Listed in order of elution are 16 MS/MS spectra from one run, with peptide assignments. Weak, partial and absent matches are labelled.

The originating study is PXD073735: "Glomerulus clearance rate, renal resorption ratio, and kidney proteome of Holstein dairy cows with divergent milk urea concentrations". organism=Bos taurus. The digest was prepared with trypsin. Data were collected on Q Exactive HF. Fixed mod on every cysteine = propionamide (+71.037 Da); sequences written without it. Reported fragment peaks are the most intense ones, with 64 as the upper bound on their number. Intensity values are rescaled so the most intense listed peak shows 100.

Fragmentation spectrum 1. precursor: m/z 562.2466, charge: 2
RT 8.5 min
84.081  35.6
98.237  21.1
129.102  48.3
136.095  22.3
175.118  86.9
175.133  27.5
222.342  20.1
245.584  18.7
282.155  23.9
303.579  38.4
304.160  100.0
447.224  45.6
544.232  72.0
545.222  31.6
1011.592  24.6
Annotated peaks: 304.160 (y2), 175.118 (y1), 447.224 (b5), 84.081 (imm. K-NH3)
Call: KGSSSEEDER
Est. probability: 90%
Molecular formula: C42H70N14O22
Intensity explained: 43%
Backbone bonds with an ion: 3 of 9
Source protein: Chromodomain helicase DNA binding protein 5 (CHD5, F1MFF9)
Residues whose order the peaks leave open: K1-S5, E6-D8

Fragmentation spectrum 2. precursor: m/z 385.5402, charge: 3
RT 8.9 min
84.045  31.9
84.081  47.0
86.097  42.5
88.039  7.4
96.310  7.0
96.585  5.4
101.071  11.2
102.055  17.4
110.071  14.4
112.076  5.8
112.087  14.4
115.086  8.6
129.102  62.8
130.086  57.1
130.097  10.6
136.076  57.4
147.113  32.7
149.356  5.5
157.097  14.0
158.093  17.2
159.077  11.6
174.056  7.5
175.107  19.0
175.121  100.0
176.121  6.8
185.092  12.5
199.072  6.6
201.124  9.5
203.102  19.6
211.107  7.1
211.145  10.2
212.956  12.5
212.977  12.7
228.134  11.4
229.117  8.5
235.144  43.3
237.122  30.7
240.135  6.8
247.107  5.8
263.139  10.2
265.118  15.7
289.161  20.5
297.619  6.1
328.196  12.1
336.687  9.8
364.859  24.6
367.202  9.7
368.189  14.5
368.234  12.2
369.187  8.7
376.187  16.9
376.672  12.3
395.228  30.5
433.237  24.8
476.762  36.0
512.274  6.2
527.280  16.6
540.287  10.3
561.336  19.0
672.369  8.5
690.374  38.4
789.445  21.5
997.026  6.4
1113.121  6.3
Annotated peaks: 129.102 (y1-H2O), 136.076 (imm. Y), 130.086 (y1-NH3), 84.081 (imm. K-NH3), 690.374 (y6), 476.762 (y8++), 147.113 (y1), 84.045 (imm. E-H2O), 395.228 (y7++), 433.237 (y4), 789.445 (y7), 203.102 (b2), 561.336 (y5), 175.107 (a2), 102.055 (imm. E), 527.280 (y9++), 185.092 (b2-H2O), 101.071 (imm. Q), 336.687 (y6-H2O++), 672.369 (y6-H2O)
Call: TTYVEKGQTK
Est. probability: 99%
Molecular formula: C50H83N13O18
Intensity explained: 47%
Backbone bonds with an ion: 7 of 9
Source protein: Glutamyl aminopeptidase (ENPEP, Q32LQ0)
Residues whose order the peaks leave open: G7-T9

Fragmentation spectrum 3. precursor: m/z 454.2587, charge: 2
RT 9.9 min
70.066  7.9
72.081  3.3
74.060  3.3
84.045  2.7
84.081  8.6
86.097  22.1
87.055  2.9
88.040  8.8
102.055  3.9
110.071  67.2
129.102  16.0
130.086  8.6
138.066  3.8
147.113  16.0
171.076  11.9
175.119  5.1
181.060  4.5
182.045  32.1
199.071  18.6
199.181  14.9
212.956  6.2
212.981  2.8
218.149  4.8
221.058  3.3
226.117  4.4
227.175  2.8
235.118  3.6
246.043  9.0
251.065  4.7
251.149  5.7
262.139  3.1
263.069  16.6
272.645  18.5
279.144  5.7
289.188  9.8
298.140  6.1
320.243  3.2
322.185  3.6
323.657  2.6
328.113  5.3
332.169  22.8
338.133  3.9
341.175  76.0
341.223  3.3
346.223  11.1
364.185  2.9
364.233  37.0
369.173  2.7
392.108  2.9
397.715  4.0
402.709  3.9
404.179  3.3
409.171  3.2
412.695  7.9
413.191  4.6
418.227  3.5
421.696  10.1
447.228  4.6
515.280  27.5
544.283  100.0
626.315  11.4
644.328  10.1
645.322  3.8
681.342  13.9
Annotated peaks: 544.283 (y5), 341.175 (y6++), 110.071 (imm. H), 364.233 (b3), 332.169 (y6-H2O++), 86.097 (imm. L/I), 272.645 (y5++), 199.181 (a2), 681.342 (y6), 346.223 (b3-H2O), 70.066 (imm. P), 251.149 (internal IH), 175.119 (y1), 447.228 (y4), 226.117 (internal PQ), 397.715 (y7++), 235.118 (internal HP), 227.175 (b2), 84.045 (imm. Q-NH3)
Call: LIHPQSGR
Est. probability: 99%
Molecular formula: C39H66N14O11
Intensity explained: 56%
Backbone bonds with an ion: 5 of 7
Source protein: Adenylate kinase 2, mitochondrial (AK2, P08166)
Residues whose order the peaks leave open: Q5-G7

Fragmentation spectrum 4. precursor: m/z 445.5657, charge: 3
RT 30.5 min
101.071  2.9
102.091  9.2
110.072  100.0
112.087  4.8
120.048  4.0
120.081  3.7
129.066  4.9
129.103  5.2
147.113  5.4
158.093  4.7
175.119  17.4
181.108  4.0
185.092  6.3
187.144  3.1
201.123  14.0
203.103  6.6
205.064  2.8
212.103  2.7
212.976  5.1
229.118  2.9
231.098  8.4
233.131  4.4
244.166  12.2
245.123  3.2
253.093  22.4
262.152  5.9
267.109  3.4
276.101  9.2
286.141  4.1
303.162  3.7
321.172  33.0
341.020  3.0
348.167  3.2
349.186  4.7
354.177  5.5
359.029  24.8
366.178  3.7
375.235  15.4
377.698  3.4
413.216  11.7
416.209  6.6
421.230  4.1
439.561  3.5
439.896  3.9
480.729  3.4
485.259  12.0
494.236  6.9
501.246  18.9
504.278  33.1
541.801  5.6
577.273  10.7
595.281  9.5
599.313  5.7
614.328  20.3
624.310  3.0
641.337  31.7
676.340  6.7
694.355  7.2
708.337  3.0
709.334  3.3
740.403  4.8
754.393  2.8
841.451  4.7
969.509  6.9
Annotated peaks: 110.072 (imm. H), 504.278 (y4), 321.172 (y5++), 641.337 (y5), 253.093 (b2), 175.119 (y1), 375.235 (y3), 201.123 (internal TV), 485.259 (y9++), 577.273 (b6-H2O), 595.281 (b6), 694.355 (b7), 969.509 (y9), 494.236 (b5), 676.340 (b7-H2O), 416.209 (b8++), 262.152 (y2), 599.313 (y11++), 541.801 (y10++), 129.066 (internal GA), 112.087 (imm. R-NH3), 740.403 (y6), 158.093 (y1-NH3), 841.451 (y7), 421.230 (y7++), 286.141 (internal DIG), 439.896 (p-H2O+++ isotope), 366.178 (b3), 439.561 (p-H2O+++), 267.109 (internal HE), 480.729 (b9++), 348.167 (b3-H2O), 245.123 (y2-NH3), 624.310 (y5-NH3), 229.118 (internal DI), 101.071 (internal GA-CO), 212.103 (b4++)
Call: HDIGATVHELSR
Est. probability: 99%
Molecular formula: C56H91N19O19
Intensity explained: 68%
Backbone bonds with an ion: 11 of 11
Source protein: Phenylalanine-4-hydroxylase (PAH, Q2KIH7)
Residues whose order the peaks leave open: none

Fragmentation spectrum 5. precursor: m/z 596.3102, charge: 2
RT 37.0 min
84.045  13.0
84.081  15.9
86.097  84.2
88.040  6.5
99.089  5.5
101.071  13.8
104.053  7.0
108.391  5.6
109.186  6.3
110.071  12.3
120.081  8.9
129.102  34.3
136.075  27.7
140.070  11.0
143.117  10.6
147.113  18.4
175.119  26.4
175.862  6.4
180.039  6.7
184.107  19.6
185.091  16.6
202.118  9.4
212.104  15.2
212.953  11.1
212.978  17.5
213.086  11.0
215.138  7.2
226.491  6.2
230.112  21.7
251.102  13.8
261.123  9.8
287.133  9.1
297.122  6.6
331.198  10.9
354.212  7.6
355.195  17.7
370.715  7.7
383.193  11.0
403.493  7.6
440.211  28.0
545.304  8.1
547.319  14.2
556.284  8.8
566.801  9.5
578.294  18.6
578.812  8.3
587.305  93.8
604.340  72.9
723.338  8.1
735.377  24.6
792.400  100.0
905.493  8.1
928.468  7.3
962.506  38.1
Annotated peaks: 792.400 (y8), 587.305 (p-H2O++), 86.097 (imm. L/I), 604.340 (y6), 962.506 (y10), 440.211 (b5-NH3), 175.119 (y1), 735.377 (y7), 230.112 (b2), 212.104 (b2-H2O), 547.319 (y5), 101.071 (a1), 84.045 (imm. Q-NH3), 383.193 (b4-NH3), 213.086 (b2-NH3), 202.118 (a2), 287.133 (b3), 905.493 (y9), 215.138 (internal TL), 104.053 (imm. M)
Call: QTGLGMGSTLAR
Est. probability: 99%
Molecular formula: C48H86N16O17S
Intensity explained: 60%
Backbone bonds with an ion: 7 of 11
Source protein: Solute carrier family 22 member 6 (SLC22A6, Q864Z3)
Residues whose order the peaks leave open: Q1-T2, S8-A11

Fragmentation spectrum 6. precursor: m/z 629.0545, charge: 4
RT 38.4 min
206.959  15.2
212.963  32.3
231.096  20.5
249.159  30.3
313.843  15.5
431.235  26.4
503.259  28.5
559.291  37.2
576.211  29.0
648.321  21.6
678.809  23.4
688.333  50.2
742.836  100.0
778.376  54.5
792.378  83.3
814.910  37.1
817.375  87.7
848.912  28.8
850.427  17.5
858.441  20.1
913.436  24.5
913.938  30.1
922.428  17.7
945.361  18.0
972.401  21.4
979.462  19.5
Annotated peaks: 742.836 (b14++), 817.375 (y6), 792.378 (b15++), 688.333 (y5), 559.291 (y4), 913.938 (b17++ isotope), 848.912 (b16++), 431.235 (y3), 913.436 (b17++), 678.809 (b13++), 972.401 (b10)
Call: RPGGSSADEDLRDQVLEEQQQR
Est. probability: 90%
Molecular formula: C100H165N35O41
Intensity explained: 58%
Backbone bonds with an ion: 8 of 21
Source protein: Large ribosomal subunit protein uL23m (MRPL23, A0AAA9TWF5)
Residues whose order the peaks leave open: R1-D10, L11-D13, Q20-R22

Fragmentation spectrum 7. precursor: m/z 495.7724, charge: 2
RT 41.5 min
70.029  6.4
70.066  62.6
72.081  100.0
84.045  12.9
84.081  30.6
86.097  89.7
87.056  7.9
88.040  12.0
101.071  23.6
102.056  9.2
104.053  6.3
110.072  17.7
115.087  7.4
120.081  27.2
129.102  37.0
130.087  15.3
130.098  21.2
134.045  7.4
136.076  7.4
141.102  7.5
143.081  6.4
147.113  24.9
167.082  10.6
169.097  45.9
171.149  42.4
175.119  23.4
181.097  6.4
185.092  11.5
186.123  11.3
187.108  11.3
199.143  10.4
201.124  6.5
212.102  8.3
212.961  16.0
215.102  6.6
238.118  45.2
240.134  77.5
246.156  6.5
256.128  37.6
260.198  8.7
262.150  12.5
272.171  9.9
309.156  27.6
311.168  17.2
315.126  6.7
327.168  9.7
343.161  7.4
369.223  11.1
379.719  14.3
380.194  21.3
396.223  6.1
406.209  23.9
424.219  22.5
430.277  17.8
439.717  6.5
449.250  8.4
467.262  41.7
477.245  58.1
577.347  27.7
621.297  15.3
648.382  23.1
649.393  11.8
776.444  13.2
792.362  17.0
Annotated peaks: 72.081 (imm. V), 86.097 (imm. L/I), 577.347 (y5), 120.081 (imm. F), 101.071 (imm. Q), 175.119 (y1), 648.382 (y6), 430.277 (y4), 776.444 (y7), 84.045 (imm. Q-NH3), 88.040 (imm. D), 187.108 (a2), 343.161 (b3), 215.102 (b2), 246.156 (y2)
Call: VDQAFALAR
Est. probability: 99%
Molecular formula: C44H71N13O13
Intensity explained: 30%
Backbone bonds with an ion: 6 of 8
Source protein: Cysteine sulfinic acid decarboxylase (CSAD, A0AAA9T8U5)
Residues whose order the peaks leave open: V1-D2, A6-L7

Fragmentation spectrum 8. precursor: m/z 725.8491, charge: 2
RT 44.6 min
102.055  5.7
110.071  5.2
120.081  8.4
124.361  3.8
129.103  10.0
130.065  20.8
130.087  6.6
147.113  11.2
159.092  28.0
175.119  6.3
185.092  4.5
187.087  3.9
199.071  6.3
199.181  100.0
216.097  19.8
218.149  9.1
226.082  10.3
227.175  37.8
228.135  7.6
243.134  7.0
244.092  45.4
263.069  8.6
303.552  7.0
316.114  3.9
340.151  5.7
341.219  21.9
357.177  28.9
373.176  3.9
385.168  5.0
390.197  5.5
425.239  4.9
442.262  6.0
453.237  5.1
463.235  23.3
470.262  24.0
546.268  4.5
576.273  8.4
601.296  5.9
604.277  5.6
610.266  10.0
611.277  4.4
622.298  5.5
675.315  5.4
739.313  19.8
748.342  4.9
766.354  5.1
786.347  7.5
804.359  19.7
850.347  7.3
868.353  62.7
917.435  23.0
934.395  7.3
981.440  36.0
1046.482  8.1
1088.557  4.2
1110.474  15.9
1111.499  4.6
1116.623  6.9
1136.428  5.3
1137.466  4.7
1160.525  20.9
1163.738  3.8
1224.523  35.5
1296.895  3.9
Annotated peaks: 199.181 (a2), 868.353 (y8), 244.092 (internal NE), 227.175 (b2), 981.440 (y9), 1224.523 (y11), 357.177 (internal INE), 470.262 (b4), 463.235 (y5), 917.435 (y9-CH4SO), 341.219 (b3), 1160.525 (y11-CH4SO), 739.313 (y7), 216.097 (internal NE-CO), 804.359 (y8-CH4SO), 1110.474 (y10), 147.113 (y1), 226.082 (internal NE-H2O), 610.266 (y6), 129.103 (y1-H2O), 218.149 (y2), 1046.482 (y10-CH4SO), 228.135 (internal IN), 850.347 (y8-H2O), 243.134 (internal EI), 130.087 (y1-NH3), 102.055 (imm. E), 675.315 (y7-CH4SO), 453.237 (b4-NH3), 546.268 (y6-CH4SO)
Call: LINEIEEM(ox)GGMAK
Est. probability: 98%
Molecular formula: C60H103N15O22S2
Intensity explained: 74%
Backbone bonds with an ion: 9 of 12
Source protein: Methylmalonyl-CoA mutase, mitochondrial (MMUT, Q9GK13)
Residues whose order the peaks leave open: G9-M11

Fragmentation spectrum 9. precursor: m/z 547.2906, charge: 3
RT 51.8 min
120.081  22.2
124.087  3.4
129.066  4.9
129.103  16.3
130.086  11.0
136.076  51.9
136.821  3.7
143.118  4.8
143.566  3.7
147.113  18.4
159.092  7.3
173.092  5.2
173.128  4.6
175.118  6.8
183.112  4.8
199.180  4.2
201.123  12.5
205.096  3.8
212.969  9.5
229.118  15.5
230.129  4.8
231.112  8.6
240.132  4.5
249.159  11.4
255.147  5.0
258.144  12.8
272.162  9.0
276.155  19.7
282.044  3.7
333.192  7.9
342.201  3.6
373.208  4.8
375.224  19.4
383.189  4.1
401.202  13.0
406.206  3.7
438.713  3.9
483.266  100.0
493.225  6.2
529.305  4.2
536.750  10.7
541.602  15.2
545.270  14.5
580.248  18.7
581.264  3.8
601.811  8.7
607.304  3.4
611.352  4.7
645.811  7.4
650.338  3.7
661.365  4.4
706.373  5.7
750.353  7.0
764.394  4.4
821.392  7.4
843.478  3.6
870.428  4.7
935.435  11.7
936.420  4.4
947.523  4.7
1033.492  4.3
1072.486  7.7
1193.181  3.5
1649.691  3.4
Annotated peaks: 580.248 (y5), 229.118 (b2), 201.123 (a2), 935.435 (y9), 536.750 (y10++), 1072.486 (y10), 821.392 (y8), 750.353 (y7), 175.118 (y1), 706.373 (y13++), 947.523 (b9), 342.201 (b3)
Call: LDILIHNAGISSCGR
Est. probability: 99%
Molecular formula: C69H118N22O22S
Intensity explained: 18%
Backbone bonds with an ion: 9 of 14
Source protein: Dehydrogenase/reductase SDR family member 13 (DHRS13, Q17QU7)
Residues whose order the peaks leave open: L1-D2, S11-G14

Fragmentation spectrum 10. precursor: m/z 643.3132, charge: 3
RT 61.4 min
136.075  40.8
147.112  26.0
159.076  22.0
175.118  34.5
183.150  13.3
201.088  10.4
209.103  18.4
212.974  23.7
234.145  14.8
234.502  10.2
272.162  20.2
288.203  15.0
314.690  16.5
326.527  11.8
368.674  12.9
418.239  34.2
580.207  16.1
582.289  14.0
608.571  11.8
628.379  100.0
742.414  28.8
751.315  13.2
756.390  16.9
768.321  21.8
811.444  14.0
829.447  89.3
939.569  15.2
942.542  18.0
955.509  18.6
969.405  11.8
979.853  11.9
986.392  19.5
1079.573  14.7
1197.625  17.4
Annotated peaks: 628.379 (y6), 829.447 (y8), 136.075 (imm. Y), 175.118 (y1), 418.239 (y4), 742.414 (y7), 768.321 (b7), 272.162 (internal ALS), 986.392 (b9), 942.542 (y9), 314.690 (y6++), 580.207 (b5-H2O), 811.444 (y8-H2O)
Call: YGM(ox)TEIGM(ox)ALSNPLTAAR
Est. probability: 90%
Molecular formula: C81H134N22O28S2
Intensity explained: 58%
Backbone bonds with an ion: 7 of 17
Source protein: Malonate--CoA ligase ACSF3, mitochondrial (ACSF3, Q58DN7)
Residues whose order the peaks leave open: Y1-G7, M8-A9, P13-L14, T15-A17

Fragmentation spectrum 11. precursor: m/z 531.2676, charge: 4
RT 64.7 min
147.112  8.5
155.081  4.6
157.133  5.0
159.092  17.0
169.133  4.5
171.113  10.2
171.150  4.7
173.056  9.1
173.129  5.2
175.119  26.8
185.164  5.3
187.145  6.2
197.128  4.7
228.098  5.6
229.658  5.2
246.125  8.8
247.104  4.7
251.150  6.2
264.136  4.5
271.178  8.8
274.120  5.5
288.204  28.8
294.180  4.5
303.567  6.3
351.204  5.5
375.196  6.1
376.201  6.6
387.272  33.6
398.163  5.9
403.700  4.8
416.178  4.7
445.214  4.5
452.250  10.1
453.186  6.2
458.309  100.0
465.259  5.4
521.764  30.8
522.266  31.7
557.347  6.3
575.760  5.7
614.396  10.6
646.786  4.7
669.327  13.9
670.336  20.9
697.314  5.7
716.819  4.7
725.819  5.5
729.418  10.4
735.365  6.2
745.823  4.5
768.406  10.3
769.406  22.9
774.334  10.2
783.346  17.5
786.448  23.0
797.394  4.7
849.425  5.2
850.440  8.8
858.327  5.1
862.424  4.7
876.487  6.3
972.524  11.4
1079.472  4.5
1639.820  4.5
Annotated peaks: 458.309 (y4), 387.272 (y3), 288.204 (y2), 175.119 (y1), 786.448 (y8), 769.406 (y8-NH3), 783.346 (b15++), 159.092 (imm. W), 972.524 (y9), 614.396 (y6), 729.418 (y7), 171.113 (internal VA), 774.334 (b15-H2O++), 173.056 (b2), 271.178 (y2-NH3), 251.150 (internal IH), 398.163 (b5-H2O), 575.760 (b11++), 697.314 (b13++), 229.658 (y4++), 797.394 (y14++), 416.178 (b5), 745.823 (b14-H2O++), 1079.472 (b10)
Call: DGTAAIHFEHAWGDGVAVLR
Est. probability: 99%
Molecular formula: C95H140N28O28
Intensity explained: 56%
Backbone bonds with an ion: 13 of 19
Source protein: Carnitine O-palmitoyltransferase 2, mitochondrial (CPT2, Q2KJB7)
Residues whose order the peaks leave open: D1-G2, T3-A5, H7-H10

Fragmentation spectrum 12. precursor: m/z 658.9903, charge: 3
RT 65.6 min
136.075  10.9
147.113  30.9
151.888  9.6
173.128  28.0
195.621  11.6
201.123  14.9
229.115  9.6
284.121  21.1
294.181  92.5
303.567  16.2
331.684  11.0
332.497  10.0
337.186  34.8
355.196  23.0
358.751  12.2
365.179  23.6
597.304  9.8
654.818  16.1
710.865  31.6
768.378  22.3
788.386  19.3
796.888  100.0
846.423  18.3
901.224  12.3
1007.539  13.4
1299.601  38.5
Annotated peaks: 796.888 (y14++), 294.181 (y2), 710.865 (y12++), 147.113 (y1), 173.128 (internal TV-CO), 365.179 (b4-H2O), 768.378 (y13++), 284.121 (b3), 846.423 (y15++), 201.123 (internal TV), 597.304 (y10++), 229.115 (internal DI)
Call: (pyro)-QATVGDINTERPGMLDFK
Est. probability: 90%
Molecular formula: C85H135N23O29S
Intensity explained: 63%
Backbone bonds with an ion: 7 of 17
Source protein: Acyl-CoA-binding protein (DBI, P07107)
Residues whose order the peaks leave open: Q1-T3, I7-N8, T9-D16

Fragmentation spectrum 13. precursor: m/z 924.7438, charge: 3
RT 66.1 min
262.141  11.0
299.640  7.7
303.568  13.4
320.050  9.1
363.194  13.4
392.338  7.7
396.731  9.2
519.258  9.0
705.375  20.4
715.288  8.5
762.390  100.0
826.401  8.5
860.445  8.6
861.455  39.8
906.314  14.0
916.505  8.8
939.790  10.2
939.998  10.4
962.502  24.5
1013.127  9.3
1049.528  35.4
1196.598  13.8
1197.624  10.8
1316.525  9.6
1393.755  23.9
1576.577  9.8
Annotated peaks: 762.390 (y7), 861.455 (y8), 1049.528 (y10), 962.502 (y9), 705.375 (y6), 1196.598 (y11), 363.194 (y3), 715.288 (b13-H2O++)
Call: ESGYCTGHEPDSLEFSTVGGWVSTR
Est. probability: 90%
Molecular formula: C119H174N32O43S
Intensity explained: 57%
Backbone bonds with an ion: 7 of 24
Source protein: Alkylglycerone-phosphate synthase (AGPS, A0A3Q1NBU3)
Residues whose order the peaks leave open: E1-E14, G20-V22, S23-R25

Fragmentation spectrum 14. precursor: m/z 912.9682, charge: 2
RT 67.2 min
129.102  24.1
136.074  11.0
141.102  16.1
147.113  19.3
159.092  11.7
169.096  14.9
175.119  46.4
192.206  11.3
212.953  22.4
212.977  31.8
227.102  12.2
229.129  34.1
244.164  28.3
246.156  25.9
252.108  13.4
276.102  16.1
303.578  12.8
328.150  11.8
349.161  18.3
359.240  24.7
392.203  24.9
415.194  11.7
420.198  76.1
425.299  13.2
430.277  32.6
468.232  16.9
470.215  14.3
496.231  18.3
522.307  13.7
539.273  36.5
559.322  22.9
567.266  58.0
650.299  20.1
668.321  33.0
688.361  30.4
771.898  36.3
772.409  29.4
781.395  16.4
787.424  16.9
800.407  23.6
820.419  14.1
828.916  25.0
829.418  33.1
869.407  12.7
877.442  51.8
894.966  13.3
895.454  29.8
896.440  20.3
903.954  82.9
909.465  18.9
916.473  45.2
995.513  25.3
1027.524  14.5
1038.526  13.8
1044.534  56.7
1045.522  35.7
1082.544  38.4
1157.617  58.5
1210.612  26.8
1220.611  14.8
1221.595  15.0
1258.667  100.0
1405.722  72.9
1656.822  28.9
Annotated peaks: 1258.667 (y11), 903.954 (p-H2O++), 420.198 (b5), 1405.722 (y12), 1157.617 (y10), 567.266 (b6), 1044.534 (y9), 877.442 (y16++), 175.119 (y1), 916.473 (y8), 539.273 (a6), 771.898 (y13++), 229.129 (y2-NH3), 829.418 (y15++ isotope), 668.321 (b7), 430.277 (y4), 688.361 (y6), 1656.822 (y15), 246.156 (y2), 828.916 (y15++), 392.203 (a5), 359.240 (y3), 800.407 (y14++), 559.322 (y5), 650.299 (b7-H2O), 909.465 (b9), 496.231 (internal PGGHF), 349.161 (internal PGGH), 787.424 (y7), 781.395 (b8), 141.102 (a2), 169.096 (b2), 1027.524 (y9-NH3), 820.419 (y15-NH3++), 252.108 (internal GGH)
Call: APGGHFTLQEVEEALAR
Est. probability: 99%
Molecular formula: C80H125N23O26
Intensity explained: 69%
Backbone bonds with an ion: 16 of 16
Source protein: Alanine--glyoxylate aminotransferase (AGXT, A7MBF1)
Residues whose order the peaks leave open: none

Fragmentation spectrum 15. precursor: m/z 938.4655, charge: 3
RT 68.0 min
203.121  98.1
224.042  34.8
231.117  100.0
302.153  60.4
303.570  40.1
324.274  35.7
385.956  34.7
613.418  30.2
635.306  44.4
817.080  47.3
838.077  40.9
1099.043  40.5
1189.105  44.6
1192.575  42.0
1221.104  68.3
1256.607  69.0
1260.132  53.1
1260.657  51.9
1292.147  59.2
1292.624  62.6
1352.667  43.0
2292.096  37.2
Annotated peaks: 231.117 (b2), 203.121 (a2), 1256.607 (y22++), 1221.104 (y21++), 302.153 (b3), 1292.147 (y23++), 1260.132 (y23-CH4SO++), 1189.105 (y21-CH4SO++), 635.306 (y5), 1192.575 (y20++), 838.077 (y22+++), 1099.043 (y18-NH3++), 2292.096 (b21-H2O)
Call: VMAAGGLQVLGHM(ox)HQEVYQIMDEIK
Est. probability: 55%

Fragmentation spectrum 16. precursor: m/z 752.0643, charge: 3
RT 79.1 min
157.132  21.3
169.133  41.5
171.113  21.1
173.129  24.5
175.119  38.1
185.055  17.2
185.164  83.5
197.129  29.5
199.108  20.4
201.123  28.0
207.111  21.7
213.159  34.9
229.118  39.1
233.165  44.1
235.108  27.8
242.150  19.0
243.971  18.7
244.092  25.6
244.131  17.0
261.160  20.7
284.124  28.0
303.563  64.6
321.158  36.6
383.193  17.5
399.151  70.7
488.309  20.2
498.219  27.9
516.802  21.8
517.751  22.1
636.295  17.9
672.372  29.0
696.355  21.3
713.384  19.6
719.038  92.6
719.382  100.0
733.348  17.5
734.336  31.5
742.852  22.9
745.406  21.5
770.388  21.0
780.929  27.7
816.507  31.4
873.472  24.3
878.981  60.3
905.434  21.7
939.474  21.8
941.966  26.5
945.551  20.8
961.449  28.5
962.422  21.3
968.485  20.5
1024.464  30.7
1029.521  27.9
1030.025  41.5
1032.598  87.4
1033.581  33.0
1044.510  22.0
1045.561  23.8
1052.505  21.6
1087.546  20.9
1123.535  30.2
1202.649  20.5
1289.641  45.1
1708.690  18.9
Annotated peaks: 1032.598 (y9), 399.151 (internal PGED), 878.981 (y17++), 1030.025 (y20++ isotope), 169.133 (a2), 816.507 (y7), 1123.535 (b12), 197.129 (b2), 284.124 (internal PGE), 498.219 (b5), 1029.521 (y20++), 780.929 (y15++), 516.802 (y9++), 905.434 (b10-H2O), 1052.505 (b11), 745.406 (y14++), 945.551 (y8), 488.309 (y4), 383.193 (b4)
Call: VPGEDPVAGTEAVSESLKDILK
Est. probability: 99%
Molecular formula: C98H164N24O36
Intensity explained: 32%
Backbone bonds with an ion: 11 of 21
Source protein: C2 calcium dependent domain containing 2 (C2CD2, A0AAA9SD03)
Residues whose order the peaks leave open: V1-P2, G3-E4, P6-V7, G9-E11, S16-K18, D19-K22